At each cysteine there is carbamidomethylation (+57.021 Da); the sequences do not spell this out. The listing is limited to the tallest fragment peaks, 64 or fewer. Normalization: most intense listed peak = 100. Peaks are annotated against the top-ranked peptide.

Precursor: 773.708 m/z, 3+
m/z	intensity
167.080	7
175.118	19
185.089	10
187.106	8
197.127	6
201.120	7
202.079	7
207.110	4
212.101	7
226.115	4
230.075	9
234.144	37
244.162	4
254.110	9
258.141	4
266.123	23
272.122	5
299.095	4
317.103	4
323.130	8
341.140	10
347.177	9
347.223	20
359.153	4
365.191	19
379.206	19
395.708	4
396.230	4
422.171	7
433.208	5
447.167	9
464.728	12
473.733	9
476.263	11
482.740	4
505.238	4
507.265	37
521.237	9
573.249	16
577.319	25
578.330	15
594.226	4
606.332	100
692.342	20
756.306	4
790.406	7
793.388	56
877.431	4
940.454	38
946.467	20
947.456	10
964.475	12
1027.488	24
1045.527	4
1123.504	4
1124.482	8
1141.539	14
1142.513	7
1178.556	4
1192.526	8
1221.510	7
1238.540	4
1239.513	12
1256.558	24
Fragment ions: 234.144 is y(2) +SK, 347.223 is y(3) +I, 476.263 is y(4) +E, 577.319 is y(5) +T, 692.342 is y(6) +D, 793.388 is y(7) +T, 940.454 is y(8) +F, 1027.488 is y(9) +S, 1141.539 is y(10) +N, 1256.558 is y(11) +D, 379.206 is b(3) +LQH, 507.265 is b(4) +Q, 606.332 is b(5) +V, 790.406 is b(7) +PS, 395.708 is b(7)++, 877.431 is b(8) +S, 964.475 is b(9) +S, 482.740 is b(9)++, 1178.556 is b(11) +VD, 505.238 is y(9)-H2O++, 1123.504 is y(10)-H2O, 1238.540 is y(11)-H2O, 1239.513 is y(11)-NH3, 946.467 is b(9)-H2O, 947.456 is b(9)-NH3, 473.733 is b(9)-H2O++, 1045.527 is b(10)-H2O, 167.080 is PS-H2O internal, 185.089 is PS internal, 187.106 is SV internal, 197.127 is VP internal, 201.120 is IS internal, 202.079 is NS internal, 230.075 is DN internal, 254.110 is PSS-H2O internal, 266.123 is QH internal, 272.122 is PSS internal, 359.153 is PSSS internal, 365.191 is HQV internal, 447.167 is TDTE internal, 573.249 is PSSSVD internal
Proposed sequence: LQHQVPSSSVDNSFTDTEISK (99%)
Modified residues: none | Organism: Phaeodactylum tricornutum | Observed mass: 2318.102 Da | Stretches of unproven order: L1-H3, P6-S7, S20-K21

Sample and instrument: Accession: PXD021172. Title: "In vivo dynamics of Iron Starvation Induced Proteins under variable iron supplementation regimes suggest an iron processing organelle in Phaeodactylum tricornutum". Derived from Phaeodactylum tricornutum. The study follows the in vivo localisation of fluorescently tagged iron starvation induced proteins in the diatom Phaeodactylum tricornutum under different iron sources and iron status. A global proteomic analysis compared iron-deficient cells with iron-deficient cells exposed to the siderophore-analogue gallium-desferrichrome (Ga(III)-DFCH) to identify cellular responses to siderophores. The sample: material: cells. Peptides were generated by digestion with trypsin. The data come from Q Exactive Plus.